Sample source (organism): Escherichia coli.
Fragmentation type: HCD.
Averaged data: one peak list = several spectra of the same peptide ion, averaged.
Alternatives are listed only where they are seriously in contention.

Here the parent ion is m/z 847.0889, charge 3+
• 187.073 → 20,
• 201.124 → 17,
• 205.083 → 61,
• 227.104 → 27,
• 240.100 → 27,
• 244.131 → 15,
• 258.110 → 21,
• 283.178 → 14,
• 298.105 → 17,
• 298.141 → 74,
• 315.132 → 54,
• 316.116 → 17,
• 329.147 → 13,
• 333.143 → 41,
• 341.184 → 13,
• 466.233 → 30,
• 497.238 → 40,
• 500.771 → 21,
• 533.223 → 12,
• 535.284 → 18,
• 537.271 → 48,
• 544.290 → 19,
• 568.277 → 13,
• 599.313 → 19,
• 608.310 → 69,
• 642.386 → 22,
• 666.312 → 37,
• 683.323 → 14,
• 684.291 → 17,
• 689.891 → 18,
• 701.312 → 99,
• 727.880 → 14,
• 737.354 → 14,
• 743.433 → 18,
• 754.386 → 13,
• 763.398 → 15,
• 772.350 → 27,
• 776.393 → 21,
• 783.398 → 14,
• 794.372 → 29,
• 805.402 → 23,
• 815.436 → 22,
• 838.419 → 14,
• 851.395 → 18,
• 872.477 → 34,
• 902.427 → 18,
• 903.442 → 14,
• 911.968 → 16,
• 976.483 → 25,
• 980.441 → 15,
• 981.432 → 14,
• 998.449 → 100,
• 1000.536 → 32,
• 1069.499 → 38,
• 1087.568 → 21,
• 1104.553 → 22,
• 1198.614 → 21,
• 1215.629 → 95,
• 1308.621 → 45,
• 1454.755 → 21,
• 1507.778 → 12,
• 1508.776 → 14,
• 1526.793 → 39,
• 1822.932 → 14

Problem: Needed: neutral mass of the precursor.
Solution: Neutral mass = 3 × (m/z − 1.00728) = 2538.245 Da.

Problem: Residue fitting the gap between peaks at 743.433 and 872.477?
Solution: Difference 129.044, in line with glutamate (E) (residue mass 129.043).

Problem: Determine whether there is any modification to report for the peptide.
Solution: No, there is none to report.

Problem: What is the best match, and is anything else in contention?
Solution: LSIKEATEQSQPAAALEAPAAEQGE (prob. 0.99)

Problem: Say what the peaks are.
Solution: 701.312 [y7], 1215.629 [b11], 298.141 [int. EAP], 205.083 [y2], 315.132 [y3-H2O], 333.143 [y3], 497.238 [int. PAAEQ], 872.477 [b8], 1000.536 [b9], 772.350 [y8], 240.100 [int. EQ-H2O], 642.386 [b6], 500.771 [b9²⁺], 1454.755 [b14], 1087.568 [b10], 258.110 [int. EQ], 187.073 [y2-H2O], 599.313 [b11-H2O²⁺], 544.290 [b10²⁺], 743.433 [b7], 535.284 [b10-H2O²⁺], 201.124 [b2], 684.291 [y7-NH3], 316.116 [y3-NH3], 763.398 [b15²⁺], 1508.776 [b15-NH3], 727.880 [b14²⁺], 329.147 [int. AEQ], 1507.778 [b15-H2O], 533.223 [y5]

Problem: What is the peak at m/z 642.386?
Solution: Ion b6 is the peak at m/z 642.386: the first 6 residues (LSIKEA), charge 1+.